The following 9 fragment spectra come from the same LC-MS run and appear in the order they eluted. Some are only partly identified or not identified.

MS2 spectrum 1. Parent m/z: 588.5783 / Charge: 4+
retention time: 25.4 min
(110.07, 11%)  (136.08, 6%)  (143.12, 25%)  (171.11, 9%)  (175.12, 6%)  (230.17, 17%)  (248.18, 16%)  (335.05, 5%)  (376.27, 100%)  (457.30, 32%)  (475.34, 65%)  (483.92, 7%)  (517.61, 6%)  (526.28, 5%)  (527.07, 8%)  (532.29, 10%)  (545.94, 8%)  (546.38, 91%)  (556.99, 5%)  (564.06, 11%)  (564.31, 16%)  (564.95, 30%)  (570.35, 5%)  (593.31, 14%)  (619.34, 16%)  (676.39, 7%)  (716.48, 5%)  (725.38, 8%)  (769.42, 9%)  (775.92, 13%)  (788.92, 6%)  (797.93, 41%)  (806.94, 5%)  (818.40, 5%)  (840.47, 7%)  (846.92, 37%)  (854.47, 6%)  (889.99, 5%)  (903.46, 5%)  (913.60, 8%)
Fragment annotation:
376.27	y(1)
475.34	y(2)
546.38	y(3)
716.48	y(5)
619.34	b(6)(2+)
725.38	b(8)(2+)
483.92	b(8)(3+)
818.40	b(10)(2+)
545.94	b(10)(3+)
846.92	b(11)(2+)
564.95	b(11)(3+)
903.46	b(12)(2+)
913.60	b(4)-H3PO4
457.30	b(4)-H3PO4(2+)
570.35	b(6)-H3PO4(2+)
676.39	b(8)-H3PO4(2+)
769.42	b(10)-H3PO4(2+)
797.93	b(11)-H3PO4(2+)
854.47	b(12)-H3PO4(2+)
889.99	b(13)-H3PO4(2+)
143.12	internal GI-CO
171.11	internal GI
230.17	tag ion
Shortlist:
* (tmt)-RK(tmt)TS(ph)PEPDGEGIAVK(tmt) (highly likely, 95%)
* (tmt)-RK(tmt)T(ph)SPEPDGEGIAVK(tmt) (less likely, 5%)

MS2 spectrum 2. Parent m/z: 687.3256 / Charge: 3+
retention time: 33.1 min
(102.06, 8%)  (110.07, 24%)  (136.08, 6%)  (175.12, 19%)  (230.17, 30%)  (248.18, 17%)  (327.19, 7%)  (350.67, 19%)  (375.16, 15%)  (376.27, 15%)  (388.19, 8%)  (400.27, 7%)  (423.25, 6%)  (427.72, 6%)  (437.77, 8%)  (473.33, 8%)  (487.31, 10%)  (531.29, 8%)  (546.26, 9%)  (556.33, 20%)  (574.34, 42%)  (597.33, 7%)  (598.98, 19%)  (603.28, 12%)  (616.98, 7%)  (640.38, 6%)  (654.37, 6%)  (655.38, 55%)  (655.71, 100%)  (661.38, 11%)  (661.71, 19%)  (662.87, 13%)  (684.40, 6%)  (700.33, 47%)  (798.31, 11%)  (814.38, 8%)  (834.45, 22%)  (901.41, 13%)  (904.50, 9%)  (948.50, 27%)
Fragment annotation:
175.12	y(1)
798.31	y(8)
400.27	b(2)
487.31	b(3)
574.34	b(4)
834.45	b(6)
948.50	b(7)
388.19	y(4)-H3PO4
546.26	y(6)-H3PO4
603.28	y(7)-H3PO4
700.33	y(8)-H3PO4
350.67	y(8)-H3PO4(2+)
814.38	y(9)-H3PO4
901.41	y(10)-H3PO4
556.33	b(4)-H2O
375.16	internal PYN
136.08	imm(Y)
230.17	tag ion
Shortlist:
* (tmt)-GISSPYNLSNPGSASGS(ph)R (about even, 50%)
* (tmt)-GISSPYNLSNPGSAS(ph)GSR (about even, 45%)

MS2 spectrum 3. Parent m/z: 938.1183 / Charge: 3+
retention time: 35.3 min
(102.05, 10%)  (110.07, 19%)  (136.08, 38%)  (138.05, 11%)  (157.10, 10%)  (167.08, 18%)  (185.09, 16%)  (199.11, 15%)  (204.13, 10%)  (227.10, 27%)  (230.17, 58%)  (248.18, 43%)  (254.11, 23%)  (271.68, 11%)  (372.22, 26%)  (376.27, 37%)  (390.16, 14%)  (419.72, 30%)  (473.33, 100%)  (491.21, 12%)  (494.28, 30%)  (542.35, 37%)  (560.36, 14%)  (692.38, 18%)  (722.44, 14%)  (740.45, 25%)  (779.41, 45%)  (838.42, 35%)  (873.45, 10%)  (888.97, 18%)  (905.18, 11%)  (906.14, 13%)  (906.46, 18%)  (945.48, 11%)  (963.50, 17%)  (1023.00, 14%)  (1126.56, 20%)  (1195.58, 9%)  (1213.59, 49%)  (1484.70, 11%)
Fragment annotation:
376.27	y(1)
473.33	y(2)
838.42	y(5)
419.72	y(5)(2+)
494.28	b(2)
692.38	b(4)
779.41	b(5)
963.50	b(7)
1126.56	b(8)
1213.59	b(9)
1484.70	b(12)
542.35	y(3)-H3PO4
271.68	y(3)-H3PO4(2+)
740.45	y(5)-H3PO4
945.48	b(7)-H2O
1195.58	b(9)-H2O
157.10	internal SP-CO
167.08	internal SP-H2O
185.09	internal SP
199.11	internal TP
227.10	internal PE
390.16	internal PEY
491.21	internal PEYT
102.05	imm(E)
136.08	imm(Y)
230.17	tag ion
Shortlist:
* (tmt)-YTPTSPSYSPSSPEYTPTS(ph)PK(tmt) (highly likely, 95%)
* (tmt)-YTPTSPSYSPSSPEYTPT(ph)SPK(tmt) (less likely, 5%)

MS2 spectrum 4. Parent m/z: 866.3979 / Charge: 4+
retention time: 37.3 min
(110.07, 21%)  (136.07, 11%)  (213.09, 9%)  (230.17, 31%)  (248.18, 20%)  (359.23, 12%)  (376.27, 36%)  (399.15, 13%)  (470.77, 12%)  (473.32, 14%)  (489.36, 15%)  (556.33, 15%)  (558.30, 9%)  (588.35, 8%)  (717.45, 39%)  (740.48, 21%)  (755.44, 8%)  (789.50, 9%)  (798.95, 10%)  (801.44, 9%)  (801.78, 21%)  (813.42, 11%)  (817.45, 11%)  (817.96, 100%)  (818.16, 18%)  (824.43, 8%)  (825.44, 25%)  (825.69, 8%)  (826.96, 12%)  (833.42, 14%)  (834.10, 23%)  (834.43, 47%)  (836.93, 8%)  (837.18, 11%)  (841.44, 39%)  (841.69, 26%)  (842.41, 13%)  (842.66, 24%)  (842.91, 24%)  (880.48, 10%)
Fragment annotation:
376.27	y(1)
473.32	y(2)
740.48	y(5)
556.33	y(8)(2+)
755.44	y(12)(2+)
798.95	y(13)(2+)
880.48	y(14)(2+)
588.35	b(4)
110.07	imm(H)
136.07	imm(Y)
230.17	tag ion
Shortlist:
* (tmt)-IGSTS(ph)SSSSC(cam)GS(ph)SEYSGEVIPHHPGLPK(tmt) (less likely, 10%)
* (tmt)-IGSTS(ph)SSSSC(cam)GSS(ph)EYSGEVIPHHPGLPK(tmt) (less likely, 10%)
* (tmt)-IGSTS(ph)SSSS(ph)C(cam)GSSEYSGEVIPHHPGLPK(tmt) (less likely, 10%)
* (tmt)-IGSTS(ph)S(ph)SSSC(cam)GSSEYSGEVIPHHPGLPK(tmt) (less likely, 10%)

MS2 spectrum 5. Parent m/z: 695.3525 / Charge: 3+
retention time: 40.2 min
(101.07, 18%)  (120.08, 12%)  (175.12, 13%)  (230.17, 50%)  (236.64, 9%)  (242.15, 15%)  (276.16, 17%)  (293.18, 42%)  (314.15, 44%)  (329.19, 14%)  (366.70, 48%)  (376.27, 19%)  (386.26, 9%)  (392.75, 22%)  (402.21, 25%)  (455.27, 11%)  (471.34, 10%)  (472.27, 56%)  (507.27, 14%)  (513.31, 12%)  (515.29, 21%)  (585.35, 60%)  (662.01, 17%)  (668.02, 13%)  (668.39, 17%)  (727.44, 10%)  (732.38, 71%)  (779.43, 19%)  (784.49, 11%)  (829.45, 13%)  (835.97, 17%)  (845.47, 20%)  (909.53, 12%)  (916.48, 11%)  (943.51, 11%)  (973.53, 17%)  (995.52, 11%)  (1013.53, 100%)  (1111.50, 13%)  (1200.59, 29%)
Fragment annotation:
175.12	y(1)
276.16	y(2)
1111.50	y(10)
472.27	b(2)
585.35	b(3)
732.38	b(4)
845.47	b(5)
973.53	b(6)
402.21	y(4)-H3PO4
515.29	y(5)-H3PO4
829.45	y(8)-H3PO4
916.48	y(9)-H3PO4
1013.53	y(10)-H3PO4
507.27	y(10)-H3PO4(2+)
668.39	b(4)-CH4SO
909.53	b(6)-CH4SO
242.15	internal QL
101.07	imm(Q)
230.17	tag ion
Shortlist:
* (tmt)-NQLM(ox)LQPSSNLLGS(ph)TR (highly likely, 95%)

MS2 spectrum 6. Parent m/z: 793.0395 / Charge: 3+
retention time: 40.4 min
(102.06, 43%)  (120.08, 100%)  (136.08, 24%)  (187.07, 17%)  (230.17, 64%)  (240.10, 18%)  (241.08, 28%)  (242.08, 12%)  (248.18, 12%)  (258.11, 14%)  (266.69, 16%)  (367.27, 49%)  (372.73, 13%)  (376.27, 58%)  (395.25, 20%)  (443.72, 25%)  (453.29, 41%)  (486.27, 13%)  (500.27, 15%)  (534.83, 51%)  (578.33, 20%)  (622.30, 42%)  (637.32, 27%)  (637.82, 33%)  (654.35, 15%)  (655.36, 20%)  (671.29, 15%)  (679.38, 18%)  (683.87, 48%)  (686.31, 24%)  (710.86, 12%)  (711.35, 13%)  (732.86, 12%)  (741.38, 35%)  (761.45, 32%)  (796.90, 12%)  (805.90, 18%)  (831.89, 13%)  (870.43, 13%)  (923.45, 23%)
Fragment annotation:
376.27	y(1)
578.33	y(3)
679.38	y(4)
923.45	y(6)
654.35	b(3)
671.29	b(8)(2+)
443.72	b(5)-H3PO4(2+)
500.27	b(6)-H3PO4(2+)
622.30	b(8)-H3PO4(2+)
102.06	imm(E)
136.08	imm(Y)
230.17	tag ion
Shortlist:
* (tmt)-WTHYS(ph)LEDIDETSDK(tmt) (highly likely, 95%)

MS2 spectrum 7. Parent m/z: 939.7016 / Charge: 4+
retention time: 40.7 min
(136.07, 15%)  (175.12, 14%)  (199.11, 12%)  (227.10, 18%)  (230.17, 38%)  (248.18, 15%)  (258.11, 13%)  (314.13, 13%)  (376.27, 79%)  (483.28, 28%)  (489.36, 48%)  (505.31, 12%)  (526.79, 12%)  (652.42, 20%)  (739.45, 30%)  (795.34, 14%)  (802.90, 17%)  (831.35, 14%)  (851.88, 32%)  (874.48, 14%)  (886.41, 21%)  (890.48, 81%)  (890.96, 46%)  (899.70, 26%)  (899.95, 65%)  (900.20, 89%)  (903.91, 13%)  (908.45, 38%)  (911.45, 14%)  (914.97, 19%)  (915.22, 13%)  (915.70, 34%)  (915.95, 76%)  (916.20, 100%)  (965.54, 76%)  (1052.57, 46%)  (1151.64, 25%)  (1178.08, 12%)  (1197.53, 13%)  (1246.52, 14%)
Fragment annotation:
376.27	y(1)
489.36	y(2)
652.42	y(3)
739.45	y(4)
965.54	y(6)
483.28	y(6)(2+)
1052.57	y(7)
526.79	y(7)(2+)
1151.64	y(8)
795.34	b(9)(2+)
851.88	b(10)(2+)
1246.52	b(17)(2+)
802.90	b(10)-H3PO4(2+)
1197.53	b(17)-H3PO4(2+)
199.11	internal PE-CO
227.10	internal PE
258.11	internal QE
314.13	internal SPE
136.07	imm(Y)
230.17	tag ion
Shortlist:
* (tmt)-SNS(ph)C(cam)K(tmt)SEEEISDESNQEIVSPESYIK(tmt) (less likely, 35%)
* (tmt)-S(ph)NSC(cam)K(tmt)SEEEISDESNQEIVSPESYIK(tmt) (less likely, 30%)
* (tmt)-SNSC(cam)K(tmt)S(ph)EEEISDESNQEIVSPESYIK(tmt) (less likely, 25%)

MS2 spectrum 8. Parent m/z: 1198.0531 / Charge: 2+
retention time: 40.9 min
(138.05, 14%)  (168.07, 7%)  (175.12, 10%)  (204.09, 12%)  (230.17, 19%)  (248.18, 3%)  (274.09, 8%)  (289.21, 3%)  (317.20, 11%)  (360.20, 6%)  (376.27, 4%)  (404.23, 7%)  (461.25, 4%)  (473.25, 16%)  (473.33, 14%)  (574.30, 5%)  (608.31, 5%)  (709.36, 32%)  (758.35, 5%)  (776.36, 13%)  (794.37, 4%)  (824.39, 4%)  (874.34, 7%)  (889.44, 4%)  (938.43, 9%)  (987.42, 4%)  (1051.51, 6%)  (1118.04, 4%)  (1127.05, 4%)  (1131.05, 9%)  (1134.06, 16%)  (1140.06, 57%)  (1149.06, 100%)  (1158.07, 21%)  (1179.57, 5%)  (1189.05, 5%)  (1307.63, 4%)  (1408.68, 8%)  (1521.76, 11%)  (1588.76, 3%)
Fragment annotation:
175.12	y(1)
360.20	y(3)
461.25	y(4)
608.31	y(5)
709.36	y(6)
824.39	y(7)
938.43	y(8)
1051.51	y(9)
1179.57	y(10)
1307.63	y(11)
1408.68	y(12)
1521.76	y(13)
317.20	b(1)
404.23	b(2)
874.34	b(6)
987.42	b(7)
473.25	b(3)-H3PO4
574.30	b(4)-H3PO4
776.36	b(6)-H3PO4
889.44	b(7)-H3PO4
1588.76	b(13)-H3PO4
289.21	a(1)
1149.06	precursor-H3PO4(2+)
1189.05	precursor-H2O(2+)
230.17	tag ion
Shortlist:
* (tmt)-SSS(ph)TSDITQQINDTFTGQR (more likely than not, 75%)
* (tmt)-SSST(ph)SDITQQINDTFTGQR (less likely, 10%)
* (tmt)-SSSTS(ph)DITQQINDTFTGQR (less likely, 10%)

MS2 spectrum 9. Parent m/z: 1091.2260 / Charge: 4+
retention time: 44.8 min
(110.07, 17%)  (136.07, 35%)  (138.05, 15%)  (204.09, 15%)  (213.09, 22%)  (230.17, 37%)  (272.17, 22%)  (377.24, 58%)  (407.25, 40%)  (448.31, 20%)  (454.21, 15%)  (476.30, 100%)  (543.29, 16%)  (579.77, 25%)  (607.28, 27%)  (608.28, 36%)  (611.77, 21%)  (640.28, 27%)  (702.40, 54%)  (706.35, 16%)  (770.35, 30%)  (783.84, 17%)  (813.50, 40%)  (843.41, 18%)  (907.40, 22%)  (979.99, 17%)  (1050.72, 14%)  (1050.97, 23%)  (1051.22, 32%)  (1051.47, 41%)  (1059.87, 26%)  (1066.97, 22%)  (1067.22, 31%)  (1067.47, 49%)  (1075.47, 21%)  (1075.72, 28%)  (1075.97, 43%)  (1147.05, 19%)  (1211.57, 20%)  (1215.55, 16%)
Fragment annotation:
272.17	y(2)
607.28	y(5)
770.35	y(6)
907.40	y(7)
454.21	y(7)(2+)
611.77	y(10)(2+)
640.28	y(11)(2+)
377.24	b(1)
476.30	b(2)
702.40	b(4)
543.29	y(5)-CH4SO
706.35	y(6)-CH4SO
843.41	y(7)-CH4SO
579.77	y(10)-CH4SO(2+)
1215.55	y(11)-CH4SO
608.28	y(11)-CH4SO(2+)
1147.05	b(18)-H3PO4(2+)
1211.57	b(19)-H3PO4(2+)
448.31	a(2)
213.09	internal PD
110.07	imm(H)
136.07	imm(Y)
230.17	tag ion
Shortlist:
* (tmt)-FVPEPYGLEDDQRS(ph)LGYDEPDYGMGPAM(ox)HYSTM(ox)PR (about even, 60%)
* (tmt)-FVPEPY(ph)GLEDDQRSLGYDEPDYGMGPAM(ox)HYSTM(ox)PR (less likely, 20%)
* (tmt)-FVPEPYGLEDDQRSLGYDEPDY(ph)GMGPAM(ox)HYSTM(ox)PR (less likely, 5%)

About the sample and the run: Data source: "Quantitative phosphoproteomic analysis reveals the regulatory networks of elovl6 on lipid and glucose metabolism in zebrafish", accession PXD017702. Material from Danio rerio was analysed. Recorded for this sample: material: liver; extract: IMAC phosphopeptide enrichment; tmt mix: wild type and elovl6 knockout livers. Protein cleavage by trypsin. Fragment spectra were generated by HCD and measured on Q Exactive Plus.